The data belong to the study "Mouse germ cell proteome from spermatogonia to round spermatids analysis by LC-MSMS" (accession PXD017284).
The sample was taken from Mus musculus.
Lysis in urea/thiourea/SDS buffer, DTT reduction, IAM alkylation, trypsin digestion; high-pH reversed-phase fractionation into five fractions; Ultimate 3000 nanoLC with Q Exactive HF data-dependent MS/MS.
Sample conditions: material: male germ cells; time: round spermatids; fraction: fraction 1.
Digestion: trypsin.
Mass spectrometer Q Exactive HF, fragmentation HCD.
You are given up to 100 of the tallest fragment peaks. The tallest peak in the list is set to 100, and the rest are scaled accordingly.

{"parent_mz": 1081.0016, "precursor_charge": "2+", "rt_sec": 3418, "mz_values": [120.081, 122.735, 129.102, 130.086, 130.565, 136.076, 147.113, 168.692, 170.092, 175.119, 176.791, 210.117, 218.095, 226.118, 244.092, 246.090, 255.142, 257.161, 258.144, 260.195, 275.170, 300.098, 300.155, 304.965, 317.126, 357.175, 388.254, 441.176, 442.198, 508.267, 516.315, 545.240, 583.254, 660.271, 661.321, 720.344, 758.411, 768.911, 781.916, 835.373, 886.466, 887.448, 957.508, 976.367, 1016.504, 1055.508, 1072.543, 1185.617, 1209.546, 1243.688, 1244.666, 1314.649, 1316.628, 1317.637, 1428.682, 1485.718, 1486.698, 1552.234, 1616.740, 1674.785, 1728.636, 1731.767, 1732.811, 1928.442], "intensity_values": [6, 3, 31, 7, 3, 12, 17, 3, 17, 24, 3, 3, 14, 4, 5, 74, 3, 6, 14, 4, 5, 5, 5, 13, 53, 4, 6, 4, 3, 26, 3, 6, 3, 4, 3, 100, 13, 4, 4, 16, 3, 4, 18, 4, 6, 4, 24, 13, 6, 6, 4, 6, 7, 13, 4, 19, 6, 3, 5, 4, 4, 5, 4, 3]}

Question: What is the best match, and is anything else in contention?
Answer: NMALDMGNEIDAQNQQIQK (secure)

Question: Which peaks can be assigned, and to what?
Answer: 129.10 -> y1-H2O | 130.09 -> y1-NH3 | 147.11 -> y1 | 218.10 -> a2 | 244.09 -> int. NE | 246.09 -> b2 | 257.16 -> y2-H2O | 258.14 -> y2-NH3 | 275.17 -> y2 | 300.10 -> b3-NH3 | 300.16 -> int. ALD | 317.13 -> b3 | 357.18 -> int. NEI | 388.25 -> y3 | 516.32 -> y4 | 545.24 -> b5 | 758.41 -> y6 | 886.47 -> y7 | 957.51 -> y8 | 1055.51 -> y9-NH3 | 1072.54 -> y9 | 1185.62 -> y10 | 1314.65 -> y11 | 1428.68 -> y12 | 1485.72 -> y13 | 1616.74 -> y14 | 1731.77 -> y15

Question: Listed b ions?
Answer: b2, b3 and b5.